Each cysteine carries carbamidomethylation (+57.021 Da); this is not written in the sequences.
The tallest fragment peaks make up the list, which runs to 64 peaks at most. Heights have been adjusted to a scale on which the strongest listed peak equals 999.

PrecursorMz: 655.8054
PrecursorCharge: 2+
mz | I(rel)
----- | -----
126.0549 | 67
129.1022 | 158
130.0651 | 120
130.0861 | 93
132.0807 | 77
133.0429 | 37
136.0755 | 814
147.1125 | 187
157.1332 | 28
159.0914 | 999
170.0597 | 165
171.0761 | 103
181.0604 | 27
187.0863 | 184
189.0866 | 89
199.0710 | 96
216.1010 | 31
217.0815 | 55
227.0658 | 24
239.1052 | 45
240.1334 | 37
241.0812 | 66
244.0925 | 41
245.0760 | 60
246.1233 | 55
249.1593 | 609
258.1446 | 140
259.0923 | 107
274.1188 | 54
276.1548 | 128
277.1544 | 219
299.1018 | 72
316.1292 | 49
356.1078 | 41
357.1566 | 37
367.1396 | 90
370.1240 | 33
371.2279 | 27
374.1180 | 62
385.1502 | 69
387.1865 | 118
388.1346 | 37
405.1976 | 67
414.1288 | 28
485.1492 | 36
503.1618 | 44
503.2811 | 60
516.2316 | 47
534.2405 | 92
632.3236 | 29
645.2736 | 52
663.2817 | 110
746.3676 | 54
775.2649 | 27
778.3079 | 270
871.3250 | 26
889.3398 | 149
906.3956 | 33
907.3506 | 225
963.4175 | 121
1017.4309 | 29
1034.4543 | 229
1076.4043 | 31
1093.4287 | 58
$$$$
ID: YLAGCNENELK
Probability: 98%
Modified residues: only the fixed ones
Formula: C55H87N15O20S
Precursor mass error: -0.8 ppm
Share of listed intensity explained: 37%
Bond coverage: 7 of 10
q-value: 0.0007
Order not shown by the fragments: Y1-L2, N8-L10
Fragment ions: [(129.1022, "y1-H2O"), (130.0861, "y1-NH3"), (133.0429, "imm. C(cam)"), (136.0755, "imm. Y"), (147.1125, "y1"), (249.1593, "a2"), (277.1544, "b2"), (371.2279, "y3-H2O"), (503.2811, "y4"), (632.3236, "y5"), (746.3676, "y6"), (906.3956, "y7"), (963.4175, "y8"), (1017.4309, "y9-NH3"), (1034.4543, "y9")]

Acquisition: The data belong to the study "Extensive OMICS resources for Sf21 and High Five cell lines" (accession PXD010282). Organisms in this study: Spodoptera frugiperda and Trichoplusia ni. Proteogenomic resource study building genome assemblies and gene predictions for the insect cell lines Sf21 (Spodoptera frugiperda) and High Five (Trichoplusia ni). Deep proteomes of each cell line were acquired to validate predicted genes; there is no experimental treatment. Sample details: strain: Sf21; material: cells; extract: tryptic peptides, high pH reversed-phase prefractionated; method: MaxQuant Andromeda peak list, HCD FTMS. Proteins were cut into peptides with trypsin. The peak lists were processed by MaxQuant, which moves fragments of known charge to their 1+ m/z.